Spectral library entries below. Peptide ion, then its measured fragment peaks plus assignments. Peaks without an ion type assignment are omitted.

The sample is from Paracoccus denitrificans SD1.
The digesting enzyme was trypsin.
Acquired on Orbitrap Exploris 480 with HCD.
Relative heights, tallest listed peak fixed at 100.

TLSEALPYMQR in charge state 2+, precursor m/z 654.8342
101.07	6	imm(Q)
102.06	1	imm(E)
175.12	7	y1
187.14	92	a2
189.09	9	internal-SE-CO
197.13	1	b2-H2O
199.07	1	internal-SE-H2O
201.09	1	internal-EA
201.12	1	internal-LS
215.14	32	b2
217.08	23	internal-SE
270.11	4	internal-SEA-H2O
284.16	5	b3-H2O
288.12	26	internal-SEA
302.17	5	b3
330.17	3	internal-LSE
347.67	4	y5^2
401.20	4	internal-LSEA
413.20	4	b4-H2O
417.19	1	y3-NH3
431.21	3	b4
434.22	2	y3
474.26	3	a5
484.24	12	b5-H2O
502.25	4	b5
587.34	1	a6
597.29	1	y4
615.33	1	b6
677.31	5	y5-NH3
694.33	100	y5
807.42	25	y6
878.45	25	y7
1007.50	13	y8
1076.52	1	y9-H2O
1094.53	64	y9
How sure: 0.99

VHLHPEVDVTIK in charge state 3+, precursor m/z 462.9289
110.07	58	imm(H)
129.10	53	y1-H2O
130.09	63	y1-NH3
147.11	85	y1
199.11	30	internal-PE-CO
209.14	19	a2
223.16	44	internal-HL-CO
227.10	37	internal-PE
237.13	78	b2
242.19	4	y2-H2O
244.14	4	b4^2
251.15	83	internal-HL
260.20	27	y2
298.14	4	internal-DVT-H2O
316.15	4	internal-DVT
326.17	15	internal-PEV
350.22	59	b3
357.19	17	b6^2
361.25	21	y3
388.21	31	internal-HLH
406.72	4	b7^2
429.91	65	y11^3
441.20	19	internal-PEVD
441.75	10	y8-H2O^2
450.76	100	y8^2
459.28	35	a4
487.28	39	b4
513.77	8	b9^2
519.29	19	y9^2
540.27	13	internal-PEVDV
555.29	10	b10-H2O^2
564.29	4	b10^2
575.34	24	y5
575.83	5	y10^2
641.31	11	internal-PEVDVT
644.36	26	y11^2
674.41	48	y6
713.37	4	b6
803.45	33	y7
812.44	3	b7
900.50	84	y8
927.47	32	b8
1026.53	11	b9
1037.56	14	y9
1109.57	9	b10-H2O
1127.58	3	b10
How sure: 0.99

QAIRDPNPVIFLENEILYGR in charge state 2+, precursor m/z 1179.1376
175.12	3	y1
199.18	2	internal-IL-CO
213.16	2	internal-VI
227.18	2	internal-IL
232.14	2	y2
243.13	2	internal-LE
395.20	2	y3
469.29	2	b4
508.29	2	y4
566.30	2	b5-H2O
567.29	3	b5-NH3
584.31	36	b5
621.37	5	y5
795.41	3	b7
864.46	5	y7
868.94	2	b15^2
993.49	1	y8
1104.62	3	b10
1106.58	2	y9
1170.13	31	precursor-H2O^2
1170.63	100	precursor-NH3^2
1253.66	3	y10
1366.74	3	y11
1493.82	3	b13
1562.85	5	y13
1736.89	3	b15
1773.95	30	y15
1888.98	3	y16
How sure: 0.99